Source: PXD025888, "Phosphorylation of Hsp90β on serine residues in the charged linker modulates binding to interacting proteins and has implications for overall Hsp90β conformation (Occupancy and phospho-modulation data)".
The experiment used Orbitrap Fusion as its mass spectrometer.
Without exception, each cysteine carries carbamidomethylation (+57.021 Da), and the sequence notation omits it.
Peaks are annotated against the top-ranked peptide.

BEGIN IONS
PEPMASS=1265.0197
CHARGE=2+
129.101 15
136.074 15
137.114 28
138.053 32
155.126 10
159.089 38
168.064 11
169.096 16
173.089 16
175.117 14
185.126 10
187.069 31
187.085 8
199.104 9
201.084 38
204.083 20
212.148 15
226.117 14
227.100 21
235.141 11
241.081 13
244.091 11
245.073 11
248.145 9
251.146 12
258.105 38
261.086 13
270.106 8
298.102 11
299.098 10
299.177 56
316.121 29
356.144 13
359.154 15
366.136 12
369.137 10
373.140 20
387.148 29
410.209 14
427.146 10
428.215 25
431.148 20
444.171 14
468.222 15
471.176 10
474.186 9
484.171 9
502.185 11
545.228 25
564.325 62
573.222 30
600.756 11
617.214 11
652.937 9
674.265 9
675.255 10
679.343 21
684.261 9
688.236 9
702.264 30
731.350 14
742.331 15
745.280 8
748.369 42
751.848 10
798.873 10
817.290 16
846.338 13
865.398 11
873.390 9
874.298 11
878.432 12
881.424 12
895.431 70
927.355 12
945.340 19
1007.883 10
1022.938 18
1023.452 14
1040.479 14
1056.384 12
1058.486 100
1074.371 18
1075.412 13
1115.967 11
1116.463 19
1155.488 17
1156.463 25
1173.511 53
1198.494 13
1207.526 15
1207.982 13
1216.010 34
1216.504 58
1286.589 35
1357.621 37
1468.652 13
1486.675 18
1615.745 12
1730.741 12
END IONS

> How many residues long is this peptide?
21 residues long.

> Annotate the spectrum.
  155.126 y1
  212.148 y2
  299.177 y3
  428.215 y4
  564.325 y5
  679.343 y6
  846.338 y7
  1156.463 y9
  201.084 b2
  258.105 b3
  387.148 b4
  573.222 b5
  702.264 b6
  817.290 b7
  945.340 b8
  1074.371 b9
  137.114 y1-H2O
  410.209 y4-H2O
  748.369 y7-H3PO4
  895.431 y8-H3PO4
  1058.486 y9-H3PO4
  1173.511 y10-H3PO4
  1286.589 y11-H3PO4
  1357.621 y12-H3PO4
  1486.675 y13-H3PO4
  865.398 y15-H3PO4++
  1022.938 y17-H3PO4++
  1115.967 y19-H3PO4++
  369.137 b4-H2O
  684.261 b6-H2O
  927.355 b8-H2O
  1056.384 b9-H2O
  173.089 a2
  359.154 a4
  545.228 a5
  674.265 a6
  1216.010 prec-H3PO4++
  185.126 AL internal
  187.069 EG internal
  244.091 DQ internal
  245.073 ED internal
  316.121 EW internal
  373.140 GEW internal
  431.148 WED internal
  444.171 DQEA internal
  502.185 EGEW internal
  136.074 imm(Y)
  159.089 imm(W)
  1023.452 y17-H3PO4++ iso1
  1116.463 y19-H3PO4++ iso1
  1216.504 prec-H3PO4++ iso1

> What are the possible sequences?
AEGEWEDQEALDYFS[Phospho]DK[Label:13C(6)15N(2)]ESGK[Label:13C(6)15N(2)] [near certain]

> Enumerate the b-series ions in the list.
b2, b3, b4, b5, b6, b7, b8 and b9.

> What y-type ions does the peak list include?
y1, y2, y3, y4, y5, y6, y7 and y9.

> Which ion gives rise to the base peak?
The annotation at m/z 1058.486 is y9-H3PO4, which stands for the last 9 residues (YFSDKESGK), charge 1+ after loss of phosphoric acid.